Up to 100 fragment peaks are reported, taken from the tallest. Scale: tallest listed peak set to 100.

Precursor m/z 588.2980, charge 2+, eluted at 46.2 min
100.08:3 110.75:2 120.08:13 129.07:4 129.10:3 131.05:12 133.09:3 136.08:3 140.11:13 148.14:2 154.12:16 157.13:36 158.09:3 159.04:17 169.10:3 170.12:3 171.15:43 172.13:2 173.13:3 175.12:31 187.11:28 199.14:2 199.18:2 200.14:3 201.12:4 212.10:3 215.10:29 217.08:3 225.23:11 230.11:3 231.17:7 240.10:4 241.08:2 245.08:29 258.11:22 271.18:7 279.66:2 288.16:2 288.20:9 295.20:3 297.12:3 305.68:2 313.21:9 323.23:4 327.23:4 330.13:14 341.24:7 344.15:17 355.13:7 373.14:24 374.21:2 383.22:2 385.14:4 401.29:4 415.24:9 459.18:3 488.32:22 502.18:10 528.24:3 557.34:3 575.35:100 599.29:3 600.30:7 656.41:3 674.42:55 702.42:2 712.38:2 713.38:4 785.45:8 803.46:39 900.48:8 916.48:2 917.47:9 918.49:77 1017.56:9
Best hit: (+43.01)-DVDEVSSLLR
Estimated probability: 85%
Formula: C48H82N14O20
Intensity explained: 69%
Observed mass: 1174.581 Da
Fragment matches:
575.35 → y5
918.49 → y8
674.42 → y6
803.46 → y7
175.12 → y1
245.08 → internal DE
215.10 → internal VD
187.11 → internal VS
373.14 → b3
488.32 → y4
258.11 → b2
159.04 → b1
344.15 → internal VDE
131.05 → a1
502.18 → b4
288.20 → y2
1017.56 → y9
900.48 → y8-H2O
785.45 → y7-H2O
271.18 → y2-NH3
355.13 → b3-H2O
240.10 → b2-H2O
201.12 → internal SL
401.29 → y3
557.34 → y5-H2O
230.11 → a2
158.09 → y1-NH3
217.08 → internal DE-CO
656.41 → y6-H2O
173.13 → internal SL-CO
169.10 → internal VS-H2O
288.16 → internal SSL
279.66 → y5-NH3++

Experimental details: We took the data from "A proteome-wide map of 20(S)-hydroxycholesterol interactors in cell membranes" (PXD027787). This one is from Mus musculus. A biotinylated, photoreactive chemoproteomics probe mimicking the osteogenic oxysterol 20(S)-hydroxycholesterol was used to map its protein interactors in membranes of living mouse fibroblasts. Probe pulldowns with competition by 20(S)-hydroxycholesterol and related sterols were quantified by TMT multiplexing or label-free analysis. Sample conditions: strain: NIH3T3; material: cell lysate; extract: biotinylated 20(S)-hydroxycholesterol probe pulldown. Digested with trypsin. Fragmentation technique: HCD.